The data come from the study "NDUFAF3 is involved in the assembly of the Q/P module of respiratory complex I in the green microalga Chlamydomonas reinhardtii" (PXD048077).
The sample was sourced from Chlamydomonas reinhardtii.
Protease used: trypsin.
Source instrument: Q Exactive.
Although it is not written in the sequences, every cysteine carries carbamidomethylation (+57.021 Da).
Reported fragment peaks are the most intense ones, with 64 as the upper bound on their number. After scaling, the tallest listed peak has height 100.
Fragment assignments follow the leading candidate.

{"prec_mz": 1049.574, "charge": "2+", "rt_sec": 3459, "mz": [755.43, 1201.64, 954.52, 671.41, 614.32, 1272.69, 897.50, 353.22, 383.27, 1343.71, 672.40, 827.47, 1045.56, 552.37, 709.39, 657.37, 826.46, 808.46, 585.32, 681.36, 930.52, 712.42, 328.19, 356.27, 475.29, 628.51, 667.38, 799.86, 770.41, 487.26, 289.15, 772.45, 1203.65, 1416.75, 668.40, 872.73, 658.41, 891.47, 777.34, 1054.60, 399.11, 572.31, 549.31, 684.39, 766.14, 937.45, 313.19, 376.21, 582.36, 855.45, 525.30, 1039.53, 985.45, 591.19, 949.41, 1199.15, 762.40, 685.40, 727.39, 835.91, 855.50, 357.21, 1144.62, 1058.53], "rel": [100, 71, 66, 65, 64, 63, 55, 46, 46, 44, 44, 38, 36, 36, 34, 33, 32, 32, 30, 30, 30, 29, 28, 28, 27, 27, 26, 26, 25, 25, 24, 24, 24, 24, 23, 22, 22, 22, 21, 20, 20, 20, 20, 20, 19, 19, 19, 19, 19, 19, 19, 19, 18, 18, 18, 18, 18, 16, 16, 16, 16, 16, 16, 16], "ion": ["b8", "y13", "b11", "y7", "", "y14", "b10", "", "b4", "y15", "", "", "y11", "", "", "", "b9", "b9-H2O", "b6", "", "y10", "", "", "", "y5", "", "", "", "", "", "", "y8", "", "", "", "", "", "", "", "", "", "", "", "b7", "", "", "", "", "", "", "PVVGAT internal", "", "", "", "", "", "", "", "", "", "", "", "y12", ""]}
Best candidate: VALVSDVAAAGVDSATPVVGATK (prob. 0.99)
PTMs: none
Elemental formula: C91H156N24O32
Monoisotopic mass: 2097.1317 Da
Explained intensity: 41%
Bond coverage: 12 of 22
Source protein: Amidinotransferase (CHLRE_06g267350v5, A0A2K3DN34)
Residues: 160-182
Species: Chlamydomonas reinhardtii
Neutral mass: 2097.133 Da
Stretches of unproven order: V1-V4, S5-D6, S14-A15, P17-V18, V19-K23